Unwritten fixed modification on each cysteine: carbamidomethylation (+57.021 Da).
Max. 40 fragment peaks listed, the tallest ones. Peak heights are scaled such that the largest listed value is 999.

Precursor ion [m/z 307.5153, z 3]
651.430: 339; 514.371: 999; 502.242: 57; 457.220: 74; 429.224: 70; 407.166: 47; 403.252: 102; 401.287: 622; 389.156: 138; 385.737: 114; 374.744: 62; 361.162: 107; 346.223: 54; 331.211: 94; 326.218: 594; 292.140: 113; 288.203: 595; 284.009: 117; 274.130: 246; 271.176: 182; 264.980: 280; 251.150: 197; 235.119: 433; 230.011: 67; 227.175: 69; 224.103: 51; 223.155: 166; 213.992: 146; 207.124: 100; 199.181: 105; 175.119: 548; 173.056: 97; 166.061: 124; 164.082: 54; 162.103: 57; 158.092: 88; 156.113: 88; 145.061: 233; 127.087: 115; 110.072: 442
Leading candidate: N(deam)GPHLLLR
Match confidence: 0.99
PTMs: deamidation on N1 | Elemental formula: C41H69N13O11 | Monoisotopic mass: 919.5240 Da | Mass error: +0.1 ppm | Bonds covered: 7 of 7 | Protein: Histone-lysine N-methyltransferase SMYD3 (SMYD3, Q9H7B4) | Taxon: Homo sapiens | Order not shown by the fragments: none
Explained peaks:
175.119  y1
288.203  y2
401.287  y3
514.371  y4
651.430  y5
326.218  y5 2+
374.744  y6 2+
403.252  y7 2+
173.056  b2
407.166  b4
158.092  y1-NH3
271.176  y2-NH3
389.156  b4-H2O
502.242  b5-H2O
145.061  a2
199.181  LL-CO internal
207.124  PH-CO internal
223.155  HL-CO internal
227.175  LL internal
235.119  PH internal
251.150  HL internal
292.140  GPH internal
110.072  H immonium

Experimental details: Derived from Homo sapiens. How were the ions fragmented? By HCD.